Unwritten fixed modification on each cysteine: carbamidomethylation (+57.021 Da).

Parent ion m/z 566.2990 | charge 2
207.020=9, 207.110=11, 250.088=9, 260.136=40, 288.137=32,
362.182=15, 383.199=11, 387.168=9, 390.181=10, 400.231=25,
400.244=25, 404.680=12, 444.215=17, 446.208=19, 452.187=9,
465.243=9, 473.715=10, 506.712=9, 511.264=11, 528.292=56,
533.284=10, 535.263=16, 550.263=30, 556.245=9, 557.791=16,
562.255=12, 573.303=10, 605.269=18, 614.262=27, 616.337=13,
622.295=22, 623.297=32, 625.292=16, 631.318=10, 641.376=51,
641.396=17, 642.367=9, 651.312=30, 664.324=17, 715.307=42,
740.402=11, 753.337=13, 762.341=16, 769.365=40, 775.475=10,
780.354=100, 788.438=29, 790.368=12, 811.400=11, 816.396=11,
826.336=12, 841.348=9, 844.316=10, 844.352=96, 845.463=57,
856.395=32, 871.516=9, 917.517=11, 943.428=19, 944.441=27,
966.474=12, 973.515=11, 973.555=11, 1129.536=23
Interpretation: TGGAGFIQPQR (prob. 0.99)
Precursor error: +0.2 ppm | Intensity explained: 21% | Cleavages seen: 6 of 10 | From protein: Actin cytoskeleton-regulatory complex protein pan1 (pan1, Q10172) | Neutral mass: 1130.583 Da
Interpreted peaks: 400.231 y3, 528.292 y4, 641.376 y5, 788.438 y6, 845.463 y7, 973.515 y9, 383.199 y3-NH3, 511.264 y4-NH3, 811.400 b9-H2O, 557.791 precursor-NH3++

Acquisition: The biological material was derived from Schizosaccharomyces pombe 927. The study identifies translational activators (Cbp7, Cbp8) and partners controlling Cytb and Cox1 synthesis in fission yeast mitochondria. cMyc-tagged Cbp7, Mrh5 and Ppr4 were immunoprecipitated from mitochondrial extracts, with an untagged wild type as control, and co-purifying proteins were identified by LC-MS/MS. The sample: material: mitochondria; extract: anti-cMyc immunoprecipitate. Protein digestion was performed with trypsin. Instrument of acquisition: timsTOF Pro.